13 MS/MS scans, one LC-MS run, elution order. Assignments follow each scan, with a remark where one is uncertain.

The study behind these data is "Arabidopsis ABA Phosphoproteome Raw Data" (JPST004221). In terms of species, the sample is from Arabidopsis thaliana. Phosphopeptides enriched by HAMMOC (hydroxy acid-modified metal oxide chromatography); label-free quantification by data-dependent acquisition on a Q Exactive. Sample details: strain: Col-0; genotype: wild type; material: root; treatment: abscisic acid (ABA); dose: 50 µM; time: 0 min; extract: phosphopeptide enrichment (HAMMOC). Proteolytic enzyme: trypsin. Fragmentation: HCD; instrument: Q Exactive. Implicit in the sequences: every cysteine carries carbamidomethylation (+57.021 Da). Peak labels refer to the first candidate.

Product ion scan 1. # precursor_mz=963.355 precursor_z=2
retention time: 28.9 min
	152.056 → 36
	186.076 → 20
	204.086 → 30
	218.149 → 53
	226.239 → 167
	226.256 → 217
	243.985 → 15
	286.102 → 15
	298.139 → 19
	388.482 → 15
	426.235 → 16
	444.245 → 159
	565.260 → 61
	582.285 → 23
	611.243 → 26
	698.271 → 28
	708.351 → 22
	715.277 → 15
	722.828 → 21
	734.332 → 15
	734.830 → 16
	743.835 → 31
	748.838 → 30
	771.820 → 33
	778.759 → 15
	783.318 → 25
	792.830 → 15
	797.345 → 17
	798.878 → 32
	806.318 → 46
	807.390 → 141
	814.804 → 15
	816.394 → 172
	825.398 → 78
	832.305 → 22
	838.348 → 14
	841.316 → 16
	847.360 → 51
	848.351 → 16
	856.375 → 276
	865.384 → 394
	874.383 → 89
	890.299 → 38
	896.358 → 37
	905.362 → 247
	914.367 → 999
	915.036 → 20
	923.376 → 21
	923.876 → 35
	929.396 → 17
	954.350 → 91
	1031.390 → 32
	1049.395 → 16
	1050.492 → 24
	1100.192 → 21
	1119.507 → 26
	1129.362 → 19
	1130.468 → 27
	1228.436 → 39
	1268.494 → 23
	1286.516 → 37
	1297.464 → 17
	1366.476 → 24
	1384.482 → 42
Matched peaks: {"218.15": "y(2)", "286.10": "b(3)-H3PO4", "298.14": "internal PEA", "426.24": "y(4)-H2O", "444.25": "y(4)", "611.24": "y(5)", "698.27": "y(6)", "715.28": "y(12)^2", "722.83": "y(13)-H3PO4^2", "771.82": "y(13)^2", "797.35": "y(7)", "841.32": "b(15)-H3PO4^2", "890.30": "b(15)^2", "914.37": "parent-H3PO4^2", "954.35": "parent-H2O^2", "1031.39": "b(9)-H3PO4", "1129.36": "b(9)", "1130.47": "b(10)-H3PO4", "1228.44": "b(10)", "1297.46": "b(11)-H2O", "1384.48": "b(12)-H3PO4"}
Best hit: SES[Phospho]LGHRS[Phospho]DVSS[Phospho]PEAK, probability 0.80; or S[Phospho]ESLGHRS[Phospho]DVSS[Phospho]PEAK, probability 0.15

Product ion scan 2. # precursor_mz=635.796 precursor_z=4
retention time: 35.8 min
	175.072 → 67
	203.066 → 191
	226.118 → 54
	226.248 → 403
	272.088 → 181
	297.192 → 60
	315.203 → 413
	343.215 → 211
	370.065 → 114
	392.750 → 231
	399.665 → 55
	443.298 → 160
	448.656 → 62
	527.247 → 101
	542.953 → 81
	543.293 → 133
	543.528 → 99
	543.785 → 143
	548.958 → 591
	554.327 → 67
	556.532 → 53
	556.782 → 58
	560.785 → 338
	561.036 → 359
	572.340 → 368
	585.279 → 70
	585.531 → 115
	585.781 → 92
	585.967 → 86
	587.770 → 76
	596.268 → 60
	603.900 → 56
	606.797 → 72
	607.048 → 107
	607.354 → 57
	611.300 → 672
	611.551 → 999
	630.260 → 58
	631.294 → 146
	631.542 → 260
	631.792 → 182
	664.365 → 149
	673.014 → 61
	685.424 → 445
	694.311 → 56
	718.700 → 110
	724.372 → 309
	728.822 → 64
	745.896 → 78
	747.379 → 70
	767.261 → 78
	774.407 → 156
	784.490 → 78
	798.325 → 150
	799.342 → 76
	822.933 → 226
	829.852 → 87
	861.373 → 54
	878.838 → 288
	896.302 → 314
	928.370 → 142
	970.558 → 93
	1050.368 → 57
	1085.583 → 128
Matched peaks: {"175.07": "a(2)", "203.07": "b(2)", "272.09": "b(3)-H3PO4", "297.19": "y(3)-H2O", "315.20": "y(3)", "343.22": "y(6)^2", "370.07": "b(3)", "392.75": "y(7)^2", "399.67": "b(8)-H3PO4^2", "443.30": "y(4)", "448.66": "b(8)^2", "527.25": "internal PGKDE", "543.29": "y(10)^2", "543.53": "y(20)^4", "548.96": "y(15)^3", "554.33": "y(5)-H2O", "572.34": "y(5)", "585.28": "y(21)^4", "585.53": "y(21)^4 isotope", "585.78": "y(21)^4 2nd isotope", "611.30": "parent-H3PO4^4", "611.55": "parent-H3PO4^4 isotope", "631.29": "parent-H2O^4", "631.54": "parent-NH3^4", "631.79": "parent-NH3^4 isotope", "664.37": "y(12)^2", "673.01": "y(18)^3", "685.42": "y(6)", "724.37": "y(20)^3", "745.90": "y(13)^2", "767.26": "b(7)", "774.41": "y(14)^2", "784.49": "y(7)", "798.33": "b(8)-H3PO4", "822.93": "y(15)^2", "829.85": "b(16)-H3PO4^2", "878.84": "b(16)^2", "896.30": "b(8)", "928.37": "b(17)^2", "970.56": "y(9)", "1085.58": "y(10)"}
Best hit: SDS[Phospho]PGKDEPGYNKN[Deamidated]GEVLEKPAK, probability 0.90

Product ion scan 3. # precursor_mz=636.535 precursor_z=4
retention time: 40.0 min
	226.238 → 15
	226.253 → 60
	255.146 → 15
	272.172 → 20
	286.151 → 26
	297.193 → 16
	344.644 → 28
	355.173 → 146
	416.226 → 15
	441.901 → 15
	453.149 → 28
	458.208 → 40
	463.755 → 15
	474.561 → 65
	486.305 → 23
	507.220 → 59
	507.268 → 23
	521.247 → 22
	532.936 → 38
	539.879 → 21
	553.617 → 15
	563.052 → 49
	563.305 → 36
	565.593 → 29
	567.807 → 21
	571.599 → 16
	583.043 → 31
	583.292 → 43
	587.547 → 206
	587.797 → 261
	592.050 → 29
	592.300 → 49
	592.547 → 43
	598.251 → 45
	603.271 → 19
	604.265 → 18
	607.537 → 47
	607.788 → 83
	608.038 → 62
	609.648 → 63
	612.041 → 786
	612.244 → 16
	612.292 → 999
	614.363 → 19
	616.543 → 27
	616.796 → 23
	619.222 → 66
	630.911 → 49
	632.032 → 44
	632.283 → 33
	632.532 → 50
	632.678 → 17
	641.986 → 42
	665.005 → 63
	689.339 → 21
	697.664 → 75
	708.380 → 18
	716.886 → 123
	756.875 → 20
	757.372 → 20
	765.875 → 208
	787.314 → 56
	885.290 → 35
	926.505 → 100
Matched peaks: {"255.15": "y(2)-NH3", "272.17": "y(2)", "286.15": "b(2)", "297.19": "internal PAK", "355.17": "b(3)-H3PO4", "453.15": "b(3)", "458.21": "b(8)-H3PO4^2", "463.76": "y(8)^2", "486.31": "y(4)", "539.88": "b(13)^3", "553.62": "y(14)^3", "609.65": "y(16)^3", "612.04": "parent-H3PO4^4", "612.29": "parent-H3PO4^4 isotope", "614.36": "y(5)", "619.22": "b(5)-H3PO4", "632.03": "parent-H2O^4", "632.28": "parent-NH3^4", "632.53": "parent-NH3^4 isotope", "697.66": "y(18)^3", "716.89": "y(13)-H3PO4^2", "756.88": "y(13)-H2O^2", "757.37": "y(13)-H2O^2 isotope", "765.88": "y(13)^2", "787.31": "b(7)-H3PO4", "885.29": "b(7)", "926.51": "y(8)"}
Best hit: RES[Phospho]PS[Phospho]PAKPSRPS[Phospho]PSQQTIPR, probability 0.65; or RES[Phospho]PS[Phospho]PAKPS[Phospho]RPSPSQQTIPR, probability 0.20

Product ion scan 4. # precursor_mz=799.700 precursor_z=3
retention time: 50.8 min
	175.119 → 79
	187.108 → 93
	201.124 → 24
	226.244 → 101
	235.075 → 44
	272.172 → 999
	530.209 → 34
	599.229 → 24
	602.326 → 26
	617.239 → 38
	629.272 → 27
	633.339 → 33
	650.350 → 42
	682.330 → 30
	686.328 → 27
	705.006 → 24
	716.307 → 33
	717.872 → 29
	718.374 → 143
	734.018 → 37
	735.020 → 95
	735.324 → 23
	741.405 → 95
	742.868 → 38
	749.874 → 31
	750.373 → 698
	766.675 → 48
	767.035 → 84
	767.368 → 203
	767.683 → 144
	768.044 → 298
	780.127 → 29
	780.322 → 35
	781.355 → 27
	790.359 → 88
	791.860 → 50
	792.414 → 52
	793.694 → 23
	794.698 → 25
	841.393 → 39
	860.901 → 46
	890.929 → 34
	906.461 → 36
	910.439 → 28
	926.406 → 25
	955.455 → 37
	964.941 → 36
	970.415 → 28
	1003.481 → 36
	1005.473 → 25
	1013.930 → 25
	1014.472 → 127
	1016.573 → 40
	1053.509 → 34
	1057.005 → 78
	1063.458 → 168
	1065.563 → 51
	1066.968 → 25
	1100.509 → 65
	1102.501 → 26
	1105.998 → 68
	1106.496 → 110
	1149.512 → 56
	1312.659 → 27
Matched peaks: {"175.12": "y(1)", "187.11": "b(2)", "272.17": "y(2)", "599.23": "b(6)-H2O", "602.33": "y(5)", "617.24": "b(6)", "686.33": "y(12)-H3PO4^2", "716.31": "b(7)", "735.32": "y(12)^2", "742.87": "y(13)-H3PO4^2", "766.68": "y(20)^3", "767.04": "parent-H3PO4^3", "767.37": "parent-H3PO4^3 isotope", "791.86": "y(13)^2", "793.69": "parent-H2O^3", "841.39": "y(14)^2", "890.93": "y(15)^2", "906.46": "y(16)-H3PO4^2", "955.46": "y(16)^2", "1014.47": "b(19)-H3PO4^2", "1057.01": "y(19)-H3PO4^2", "1063.46": "b(19)^2", "1106.00": "y(19)^2", "1106.50": "y(19)^2 isotope", "1149.51": "y(20)^2"}
Best hit: VSN[Deamidated]GEEVVINVS[Phospho]DKEDSKDPR, probability 0.90

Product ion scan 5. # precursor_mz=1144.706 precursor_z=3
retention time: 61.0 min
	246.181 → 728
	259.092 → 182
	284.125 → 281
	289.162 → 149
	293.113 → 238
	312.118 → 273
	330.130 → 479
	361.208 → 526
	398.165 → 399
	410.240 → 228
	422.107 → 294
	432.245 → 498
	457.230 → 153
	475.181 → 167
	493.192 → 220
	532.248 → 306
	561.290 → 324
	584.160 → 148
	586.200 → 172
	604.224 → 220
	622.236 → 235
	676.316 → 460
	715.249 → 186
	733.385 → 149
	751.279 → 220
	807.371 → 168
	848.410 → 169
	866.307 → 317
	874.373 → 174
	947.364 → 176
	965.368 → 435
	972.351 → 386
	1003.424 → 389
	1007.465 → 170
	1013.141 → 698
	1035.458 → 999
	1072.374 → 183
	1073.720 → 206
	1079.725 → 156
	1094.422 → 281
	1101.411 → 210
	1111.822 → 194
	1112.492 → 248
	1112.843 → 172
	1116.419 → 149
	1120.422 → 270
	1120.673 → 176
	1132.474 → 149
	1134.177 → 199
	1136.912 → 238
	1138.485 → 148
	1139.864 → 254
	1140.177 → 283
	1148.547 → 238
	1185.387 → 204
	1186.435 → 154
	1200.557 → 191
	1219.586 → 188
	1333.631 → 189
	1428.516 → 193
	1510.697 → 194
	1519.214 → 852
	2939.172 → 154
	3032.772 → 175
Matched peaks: {"246.18": "y(2)", "259.09": "internal EE", "293.11": "internal EY", "312.12": "b(3)-H2O", "330.13": "b(3)", "361.21": "y(3)", "432.25": "y(4)", "475.18": "b(4)-H2O", "493.19": "b(4)", "561.29": "y(5)", "604.22": "b(5)-H2O", "622.24": "b(5)", "676.32": "y(6)", "751.28": "b(6)", "866.31": "b(7)", "874.37": "y(8)-H3PO4", "947.36": "b(8)-H2O", "965.37": "b(8)", "972.35": "y(8)", "1003.42": "y(9)-H3PO4", "1094.42": "b(9)", "1101.41": "y(9)", "1132.47": "y(10)-H3PO4", "1185.39": "y(19)-H3PO4^2", "1428.52": "y(12)-H3PO4"}
Best hit: EAEYEEDVEEES[Phospho]EEES[Phospho]EEES[Phospho]EDEADVK, probability 0.90

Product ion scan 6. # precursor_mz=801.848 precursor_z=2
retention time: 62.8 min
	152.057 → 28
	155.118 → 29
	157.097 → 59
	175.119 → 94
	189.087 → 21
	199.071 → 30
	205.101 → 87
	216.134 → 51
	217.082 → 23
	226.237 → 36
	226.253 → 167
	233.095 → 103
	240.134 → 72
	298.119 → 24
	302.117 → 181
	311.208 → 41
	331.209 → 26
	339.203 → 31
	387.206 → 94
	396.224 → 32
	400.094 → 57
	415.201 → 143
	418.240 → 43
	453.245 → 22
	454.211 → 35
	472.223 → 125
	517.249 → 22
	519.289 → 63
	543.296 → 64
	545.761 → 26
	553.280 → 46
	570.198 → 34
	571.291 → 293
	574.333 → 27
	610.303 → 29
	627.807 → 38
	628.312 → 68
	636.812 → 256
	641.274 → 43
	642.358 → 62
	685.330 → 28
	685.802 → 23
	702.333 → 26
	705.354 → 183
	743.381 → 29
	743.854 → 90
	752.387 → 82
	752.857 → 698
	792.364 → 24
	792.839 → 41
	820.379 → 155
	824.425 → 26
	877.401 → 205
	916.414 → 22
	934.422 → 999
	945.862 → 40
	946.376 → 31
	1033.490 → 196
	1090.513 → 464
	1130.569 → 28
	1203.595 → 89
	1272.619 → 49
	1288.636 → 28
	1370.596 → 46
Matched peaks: {"157.10": "internal GV", "175.12": "y(1)", "189.09": "internal TS", "205.10": "a(2)", "233.10": "b(2)", "302.12": "b(3)-H3PO4", "331.21": "y(3)", "400.09": "b(3)", "415.20": "b(4)-H3PO4", "418.24": "y(4)", "472.22": "b(5)-H3PO4", "517.25": "y(11)^2", "519.29": "y(5)", "545.76": "y(12)^2", "570.20": "b(5)", "571.29": "b(6)-H3PO4", "628.31": "b(7)-H3PO4", "636.81": "y(14)-H3PO4^2", "685.33": "b(8)-H3PO4", "685.80": "y(14)^2", "702.33": "y(15)-H3PO4^2", "705.35": "y(7)", "752.86": "parent-H3PO4^2", "792.84": "parent-H2O^2", "820.38": "y(8)", "877.40": "y(9)", "916.41": "y(10)-H2O", "934.42": "y(10)", "1033.49": "y(11)", "1090.51": "y(12)", "1203.60": "y(13)", "1272.62": "y(14)-H3PO4", "1370.60": "y(14)"}
Best hit: TMS[Phospho]LGVGGN[Deamidated]GETSGVR, probability 0.90

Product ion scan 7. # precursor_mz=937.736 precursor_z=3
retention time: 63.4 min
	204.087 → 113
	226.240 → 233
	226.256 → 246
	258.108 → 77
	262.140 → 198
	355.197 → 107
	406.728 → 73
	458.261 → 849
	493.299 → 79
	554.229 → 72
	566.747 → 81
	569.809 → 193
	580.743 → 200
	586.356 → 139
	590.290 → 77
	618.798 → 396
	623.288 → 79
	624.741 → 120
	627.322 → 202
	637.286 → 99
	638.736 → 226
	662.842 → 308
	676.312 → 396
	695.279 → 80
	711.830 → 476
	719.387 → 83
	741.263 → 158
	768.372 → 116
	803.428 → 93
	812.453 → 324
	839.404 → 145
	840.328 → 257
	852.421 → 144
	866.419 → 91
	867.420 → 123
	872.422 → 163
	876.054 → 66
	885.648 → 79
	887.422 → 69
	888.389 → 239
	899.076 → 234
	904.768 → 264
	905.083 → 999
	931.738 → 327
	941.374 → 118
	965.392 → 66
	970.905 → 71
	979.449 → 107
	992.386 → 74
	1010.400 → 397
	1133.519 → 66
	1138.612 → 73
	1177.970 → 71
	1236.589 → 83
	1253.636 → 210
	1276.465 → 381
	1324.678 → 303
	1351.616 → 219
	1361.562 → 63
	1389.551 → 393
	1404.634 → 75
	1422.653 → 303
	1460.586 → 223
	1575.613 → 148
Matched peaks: {"258.11": "b(3)", "262.14": "y(2)", "355.20": "internal PEK", "406.73": "y(7)^2", "458.26": "y(4)", "554.23": "b(11)-H3PO4^2", "569.81": "y(11)-H3PO4^2", "586.36": "y(5)", "590.29": "y(10)^2", "618.80": "y(11)^2", "627.32": "y(12)-H3PO4^2", "638.74": "b(12)^2", "662.84": "y(13)-H3PO4^2", "676.31": "y(12)^2", "695.28": "b(13)^2", "711.83": "y(13)^2", "719.39": "y(14)-H3PO4^2", "741.26": "b(7)", "768.37": "y(14)^2", "803.43": "y(16)-H3PO4^2", "812.45": "y(7)", "840.33": "b(8)", "852.42": "y(16)^2", "905.08": "parent-H3PO4^3", "931.74": "parent-H2O^3", "941.37": "b(9)", "979.45": "y(8)", "1010.40": "b(10)-H3PO4", "1138.61": "y(11)-H3PO4", "1236.59": "y(11)", "1253.64": "y(12)-H3PO4", "1276.47": "b(12)", "1324.68": "y(13)-H3PO4", "1351.62": "y(12)", "1361.56": "a(13)", "1389.55": "b(13)", "1404.63": "y(13)-H2O", "1422.65": "y(13)", "1460.59": "b(14)", "1575.61": "b(15)"}
Best hit: DAACEGHVTS[Phospho]PAIAN[Deamidated]GSLS[Phospho]PEKPVDK, probability 0.90

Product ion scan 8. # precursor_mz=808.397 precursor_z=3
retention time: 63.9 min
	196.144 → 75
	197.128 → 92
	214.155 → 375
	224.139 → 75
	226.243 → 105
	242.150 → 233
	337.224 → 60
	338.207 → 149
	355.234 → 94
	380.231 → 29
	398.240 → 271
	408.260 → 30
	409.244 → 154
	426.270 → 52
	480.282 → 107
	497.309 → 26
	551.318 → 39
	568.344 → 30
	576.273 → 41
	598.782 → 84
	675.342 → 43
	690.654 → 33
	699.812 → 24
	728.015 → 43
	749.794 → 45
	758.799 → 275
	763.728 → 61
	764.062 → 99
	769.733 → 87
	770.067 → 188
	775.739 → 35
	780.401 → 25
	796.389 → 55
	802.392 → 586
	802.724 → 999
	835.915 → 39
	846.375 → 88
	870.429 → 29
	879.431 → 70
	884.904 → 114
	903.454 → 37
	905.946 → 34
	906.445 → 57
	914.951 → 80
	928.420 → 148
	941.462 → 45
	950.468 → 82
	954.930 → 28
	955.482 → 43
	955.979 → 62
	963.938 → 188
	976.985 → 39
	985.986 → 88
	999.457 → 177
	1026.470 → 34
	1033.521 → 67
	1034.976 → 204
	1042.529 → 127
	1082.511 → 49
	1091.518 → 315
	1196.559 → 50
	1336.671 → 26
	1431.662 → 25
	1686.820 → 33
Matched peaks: {"214.16": "a(2)", "224.14": "b(2)-H2O", "242.15": "b(2)", "337.22": "b(3)-H2O", "338.21": "b(3)-NH3", "355.23": "b(3)", "380.23": "y(4)-H2O", "398.24": "y(4)", "408.26": "b(4)-H2O", "409.24": "b(4)-NH3", "426.27": "b(4)", "480.28": "b(5)-NH3", "497.31": "b(5)", "551.32": "b(6)-NH3", "568.34": "b(6)", "598.78": "y(11)^2", "699.81": "y(13)^2", "728.02": "y(22)^3", "775.74": "parent-H3PO4^3", "780.40": "b(16)-H2O^2", "802.39": "parent-H2O^3", "802.72": "parent-NH3^3", "835.92": "y(17)-H3PO4^2", "846.38": "y(8)", "879.43": "y(18)-H3PO4^2", "884.90": "y(17)^2", "914.95": "y(19)-H3PO4^2", "928.42": "y(18)^2", "950.47": "y(20)-H3PO4^2", "954.93": "y(19)-H2O^2", "963.94": "y(19)^2", "985.99": "y(21)-H3PO4^2", "999.46": "y(20)^2", "1026.47": "y(21)-NH3^2", "1034.98": "y(21)^2", "1042.53": "y(22)-H3PO4^2", "1082.51": "y(22)-H2O^2", "1091.52": "y(22)^2", "1196.56": "y(11)"}
Best hit: QILAAASGALESN[Deamidated]GRHPPS[Phospho]SPPGK, probability 0.90

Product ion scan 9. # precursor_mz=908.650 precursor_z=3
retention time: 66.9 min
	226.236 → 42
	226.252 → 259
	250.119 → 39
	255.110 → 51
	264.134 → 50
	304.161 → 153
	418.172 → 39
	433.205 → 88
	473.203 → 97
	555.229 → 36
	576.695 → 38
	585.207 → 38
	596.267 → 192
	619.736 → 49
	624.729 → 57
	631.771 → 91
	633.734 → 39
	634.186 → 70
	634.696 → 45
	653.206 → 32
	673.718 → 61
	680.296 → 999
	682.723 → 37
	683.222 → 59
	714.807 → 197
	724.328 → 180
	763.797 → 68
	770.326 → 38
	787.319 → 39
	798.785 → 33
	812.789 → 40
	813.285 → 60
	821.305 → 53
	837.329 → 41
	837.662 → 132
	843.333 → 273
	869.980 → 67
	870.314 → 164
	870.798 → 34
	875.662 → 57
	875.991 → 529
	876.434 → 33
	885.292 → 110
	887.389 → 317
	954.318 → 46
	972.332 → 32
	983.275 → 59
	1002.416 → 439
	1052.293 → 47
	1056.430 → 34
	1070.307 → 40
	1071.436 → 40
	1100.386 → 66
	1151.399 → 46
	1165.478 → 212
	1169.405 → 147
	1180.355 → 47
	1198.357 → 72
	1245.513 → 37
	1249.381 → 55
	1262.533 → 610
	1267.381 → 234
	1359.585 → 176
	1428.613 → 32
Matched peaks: {"255.11": "b(3)-H3PO4", "304.16": "y(2)", "418.17": "b(4)-H3PO4", "433.21": "y(3)", "473.20": "internal PPYD", "555.23": "b(5)-H3PO4", "596.27": "y(4)", "631.77": "y(9)^2", "653.21": "b(5)", "680.30": "y(10)^2", "682.72": "b(11)-H3PO4^2", "683.22": "b(11)-H3PO4^2 isotope", "714.81": "y(11)-H3PO4^2", "724.33": "y(5)", "763.80": "y(11)^2", "875.99": "parent-H3PO4^3", "885.29": "b(7)-H3PO4", "887.39": "y(6)", "972.33": "b(8)-H3PO4", "983.28": "b(7)", "1002.42": "y(7)", "1052.29": "b(8)-H2O", "1070.31": "b(8)", "1100.39": "b(9)-H3PO4", "1165.48": "y(8)", "1180.36": "b(9)-H2O", "1198.36": "b(9)", "1245.51": "y(9)-NH3", "1262.53": "y(9)", "1267.38": "b(10)-H3PO4", "1359.59": "y(10)", "1428.61": "y(11)-H3PO4"}
Best hit: ANS[Phospho]YHS[Phospho]YSQS[Phospho]PPYDYQYEER, probability 0.85; or other, probability 0.15

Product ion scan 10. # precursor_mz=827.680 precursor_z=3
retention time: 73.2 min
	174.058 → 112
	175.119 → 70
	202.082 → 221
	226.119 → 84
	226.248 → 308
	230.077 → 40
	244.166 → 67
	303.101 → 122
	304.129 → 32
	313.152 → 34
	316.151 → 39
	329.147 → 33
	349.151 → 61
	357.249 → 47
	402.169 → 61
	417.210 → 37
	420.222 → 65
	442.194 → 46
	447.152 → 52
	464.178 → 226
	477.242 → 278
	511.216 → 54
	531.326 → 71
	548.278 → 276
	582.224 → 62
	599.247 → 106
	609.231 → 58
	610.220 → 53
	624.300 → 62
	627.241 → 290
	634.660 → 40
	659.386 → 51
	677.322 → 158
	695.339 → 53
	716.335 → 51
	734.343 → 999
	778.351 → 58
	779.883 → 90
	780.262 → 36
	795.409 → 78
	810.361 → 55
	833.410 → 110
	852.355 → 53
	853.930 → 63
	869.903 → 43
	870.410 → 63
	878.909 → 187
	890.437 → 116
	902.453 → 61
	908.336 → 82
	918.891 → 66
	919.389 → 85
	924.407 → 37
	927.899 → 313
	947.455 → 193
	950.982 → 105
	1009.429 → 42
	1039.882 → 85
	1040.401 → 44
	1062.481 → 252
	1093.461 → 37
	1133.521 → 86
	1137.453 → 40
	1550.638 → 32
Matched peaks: {"175.12": "y(1)", "202.08": "b(2)", "226.12": "internal PQ", "230.08": "internal N[Deamidated]GG", "313.15": "internal PQS", "329.15": "internal N[Deamidated]GGV", "349.15": "b(3)", "417.21": "y(9)^2", "420.22": "y(4)", "442.19": "internal PQSE", "447.15": "b(4)-NH3", "464.18": "b(4)", "477.24": "y(5)", "548.28": "y(6)", "599.25": "a(5)", "609.23": "b(5)-H2O", "610.22": "b(5)-NH3", "627.24": "b(5)", "677.32": "y(7)", "716.34": "y(8)-H2O", "734.34": "y(8)", "833.41": "y(9)", "852.36": "b(7)", "878.91": "y(19)-H3PO4^2", "890.44": "y(10)", "918.89": "y(19)-H2O^2", "919.39": "y(19)-NH3^2", "927.90": "y(19)^2", "947.46": "y(11)", "1009.43": "y(20)^2", "1062.48": "y(12)", "1133.52": "y(13)", "1137.45": "b(10)-H3PO4", "1550.64": "b(15)-H3PO4"}
Best hit: SNFDYPQSES[Phospho]LAN[Deamidated]GGVGEAGGTSR, probability 0.90

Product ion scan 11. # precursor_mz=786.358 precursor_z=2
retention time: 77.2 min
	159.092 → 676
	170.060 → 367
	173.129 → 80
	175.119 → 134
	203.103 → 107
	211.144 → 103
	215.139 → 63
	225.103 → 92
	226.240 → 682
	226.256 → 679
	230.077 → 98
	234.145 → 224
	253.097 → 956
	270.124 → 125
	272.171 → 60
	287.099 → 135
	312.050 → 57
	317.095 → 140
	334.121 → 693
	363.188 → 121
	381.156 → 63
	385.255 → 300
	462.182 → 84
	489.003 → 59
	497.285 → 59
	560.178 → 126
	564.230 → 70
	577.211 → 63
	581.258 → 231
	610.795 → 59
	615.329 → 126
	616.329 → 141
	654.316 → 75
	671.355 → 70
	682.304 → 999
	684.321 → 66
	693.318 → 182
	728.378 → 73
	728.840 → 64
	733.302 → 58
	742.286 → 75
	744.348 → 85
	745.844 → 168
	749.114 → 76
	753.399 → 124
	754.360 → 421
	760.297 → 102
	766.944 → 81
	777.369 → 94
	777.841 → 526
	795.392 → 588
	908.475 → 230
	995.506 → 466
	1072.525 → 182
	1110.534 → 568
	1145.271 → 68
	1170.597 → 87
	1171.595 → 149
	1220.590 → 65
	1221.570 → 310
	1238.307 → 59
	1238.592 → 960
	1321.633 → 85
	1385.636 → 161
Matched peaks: {"159.09": "immonium W", "215.14": "internal IT", "234.15": "y(2)", "270.12": "b(2)-CH4SO", "334.12": "b(2)", "363.19": "y(3)", "462.18": "b(3)", "560.18": "b(4)-NH3", "564.23": "y(4)-NH3", "577.21": "b(4)", "581.26": "y(4)", "610.80": "y(10)-H2O^2", "682.30": "y(5)", "693.32": "y(11)^2", "754.36": "parent-CH4SO^2", "760.30": "b(6)-NH3", "777.84": "parent-NH3^2", "795.39": "y(6)", "908.48": "y(7)", "995.51": "y(8)", "1110.53": "y(9)", "1220.59": "y(10)-H2O", "1221.57": "y(10)-NH3", "1238.59": "y(10)", "1321.63": "y(11)-CH4SO", "1385.64": "y(11)"}
Best hit: WM[Oxidation]QDSLITW[Dioxidation]ESK, probability 0.90

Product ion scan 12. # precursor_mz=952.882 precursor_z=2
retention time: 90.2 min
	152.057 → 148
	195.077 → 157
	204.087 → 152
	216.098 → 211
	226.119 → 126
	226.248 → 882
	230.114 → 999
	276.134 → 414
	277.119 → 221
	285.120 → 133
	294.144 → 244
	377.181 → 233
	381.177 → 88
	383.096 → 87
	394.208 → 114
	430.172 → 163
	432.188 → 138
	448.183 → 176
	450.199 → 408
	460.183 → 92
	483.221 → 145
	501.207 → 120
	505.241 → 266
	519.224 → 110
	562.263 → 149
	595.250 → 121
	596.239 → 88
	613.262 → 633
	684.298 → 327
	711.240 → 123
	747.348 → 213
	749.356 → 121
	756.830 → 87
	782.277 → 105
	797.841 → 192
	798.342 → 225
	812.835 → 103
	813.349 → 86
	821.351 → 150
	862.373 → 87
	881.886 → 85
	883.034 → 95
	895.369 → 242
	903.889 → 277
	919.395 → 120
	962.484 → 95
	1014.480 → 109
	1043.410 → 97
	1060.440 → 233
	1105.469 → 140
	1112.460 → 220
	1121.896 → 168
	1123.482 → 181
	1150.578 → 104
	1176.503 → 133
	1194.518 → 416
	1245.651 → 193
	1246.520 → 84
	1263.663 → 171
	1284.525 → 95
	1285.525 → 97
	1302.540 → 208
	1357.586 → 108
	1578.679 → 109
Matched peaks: {"230.11": "b(2)", "276.13": "y(2)-H2O", "277.12": "y(2)-NH3", "294.14": "y(2)", "377.18": "b(3)", "381.18": "y(3)", "450.20": "y(4)-H2O", "505.24": "b(4)", "562.26": "b(5)", "711.24": "y(5)", "747.35": "b(7)", "782.28": "y(6)", "862.37": "b(8)", "903.89": "parent-H3PO4^2", "919.40": "b(9)", "1105.47": "b(11)-H2O", "1123.48": "b(11)", "1176.50": "b(12)-H2O", "1194.52": "b(12)"}
Best hit: TQFQGGQN[Deamidated]GGFAY[Phospho]SSQF, probability 0.90

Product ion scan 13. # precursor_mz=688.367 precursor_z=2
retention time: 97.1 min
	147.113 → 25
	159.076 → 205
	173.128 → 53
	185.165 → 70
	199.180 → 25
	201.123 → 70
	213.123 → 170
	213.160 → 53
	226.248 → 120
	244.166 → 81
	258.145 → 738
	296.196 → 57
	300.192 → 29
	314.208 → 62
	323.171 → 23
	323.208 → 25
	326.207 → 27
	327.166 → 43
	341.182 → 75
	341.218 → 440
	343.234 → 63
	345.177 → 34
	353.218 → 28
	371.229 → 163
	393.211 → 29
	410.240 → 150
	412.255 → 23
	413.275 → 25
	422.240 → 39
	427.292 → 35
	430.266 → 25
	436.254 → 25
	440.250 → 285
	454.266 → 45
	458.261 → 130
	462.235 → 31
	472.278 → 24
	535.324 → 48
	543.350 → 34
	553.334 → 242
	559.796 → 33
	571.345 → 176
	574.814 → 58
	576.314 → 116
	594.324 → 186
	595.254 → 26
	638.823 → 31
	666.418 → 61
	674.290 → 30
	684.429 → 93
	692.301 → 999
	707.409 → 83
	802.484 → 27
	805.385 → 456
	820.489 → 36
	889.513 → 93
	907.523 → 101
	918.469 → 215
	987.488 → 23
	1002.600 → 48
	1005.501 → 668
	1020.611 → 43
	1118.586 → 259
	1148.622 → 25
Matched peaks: {"147.11": "y(1)", "159.08": "b(2)", "173.13": "internal IS-CO", "185.17": "internal VI-CO", "201.12": "internal IS", "213.16": "internal VI", "244.17": "y(2)", "258.15": "b(3)", "296.20": "internal ISL-H2O", "300.19": "internal VIS", "314.21": "internal ISL", "323.21": "y(3)-H2O", "341.22": "y(3)", "343.23": "a(4)", "353.22": "b(4)-H2O", "371.23": "b(4)", "410.24": "y(4)-H3PO4", "413.28": "internal VISL", "427.29": "internal ISLL", "430.27": "a(5)", "440.25": "b(5)-H2O", "454.27": "y(9)-H3PO4^2", "458.26": "b(5)", "543.35": "a(6)", "553.33": "b(6)-H2O", "559.80": "y(10)^2", "571.35": "b(6)", "594.32": "y(6)-H3PO4", "595.25": "y(5)", "666.42": "b(7)-H2O", "674.29": "y(6)-H2O", "684.43": "b(7)", "692.30": "y(6)", "707.41": "y(7)-H3PO4", "805.39": "y(7)", "820.49": "y(8)-H3PO4", "907.52": "y(9)-H3PO4", "918.47": "y(8)", "987.49": "y(9)-H2O", "1005.50": "y(9)", "1020.61": "y(10)-H3PO4", "1118.59": "y(10)"}
Best hit: SAVISLLPSS[Phospho]PPK, probability 0.95